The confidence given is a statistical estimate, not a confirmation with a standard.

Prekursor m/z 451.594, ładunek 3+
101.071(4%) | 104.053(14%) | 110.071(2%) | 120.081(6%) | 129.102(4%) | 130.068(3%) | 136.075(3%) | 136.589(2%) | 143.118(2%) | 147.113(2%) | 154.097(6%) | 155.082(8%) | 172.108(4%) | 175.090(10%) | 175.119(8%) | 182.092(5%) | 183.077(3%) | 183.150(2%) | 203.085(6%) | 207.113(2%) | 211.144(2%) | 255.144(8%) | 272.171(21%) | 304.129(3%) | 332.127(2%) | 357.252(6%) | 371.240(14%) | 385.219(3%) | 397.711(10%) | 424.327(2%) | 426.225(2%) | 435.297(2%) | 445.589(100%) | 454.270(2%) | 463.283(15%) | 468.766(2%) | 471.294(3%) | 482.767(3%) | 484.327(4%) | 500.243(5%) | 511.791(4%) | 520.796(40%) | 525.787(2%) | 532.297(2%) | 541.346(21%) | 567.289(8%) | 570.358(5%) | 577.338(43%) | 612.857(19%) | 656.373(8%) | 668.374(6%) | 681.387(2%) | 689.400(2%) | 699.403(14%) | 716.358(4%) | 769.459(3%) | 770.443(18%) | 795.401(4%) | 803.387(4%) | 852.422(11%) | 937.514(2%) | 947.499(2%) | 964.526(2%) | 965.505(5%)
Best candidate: QAIDRLDGLVPR
ID confidence: 0.99
Modifications: none; Share of listed intensity explained: 71%; Backbone bonds with an ion: 11 of 11; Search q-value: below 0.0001; Protein match: mannose-1-phosphate guanylyltransferase (Amuc_1192, B2URD2); Residues whose order the peaks leave open: none
Labelled peaks:
- 175.119: y1
- 272.171: y2
- 136.589: y2(2+)
- 371.240: y3
- 484.327: y4
- 541.346: y5
- 656.373: y6
- 769.459: y7
- 463.283: y8(2+)
- 520.796: y9(2+)
- 577.338: y10(2+)
- 612.857: y11(2+)
- 255.144: y2-17
- 511.791: y9-18(2+)
- 182.092: b2-18
- 183.077: b2-17
- 567.289: b5-17
- 795.401: b7-17
- 397.711: b7-18(2+)
- 852.422: b8-17
- 426.225: b8-18(2+)
- 964.526: b9-18
- 965.505: b9-17
- 482.767: b9-18(2+)
- 532.297: b10-18(2+)
- 101.071: a1
- 172.108: a2
- 445.589: prec-18(3+)
- 385.219: int(IDR)
- 500.243: int(DRLD)

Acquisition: Sampled organism(s): Akkermansia muciniphila ATCC BAA-835. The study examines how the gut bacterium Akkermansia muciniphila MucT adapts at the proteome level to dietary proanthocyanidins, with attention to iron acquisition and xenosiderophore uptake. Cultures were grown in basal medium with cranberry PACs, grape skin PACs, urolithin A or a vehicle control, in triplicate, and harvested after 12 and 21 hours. Recorded for this sample: strain: MucT (ATCC BAA-835); material: cells; medium: basal medium; treatment: vehicle control; time: 12 h. The protease here was trypsin. The instrument in this experiment was Orbitrap Exploris 480; ions were fragmented by HCD.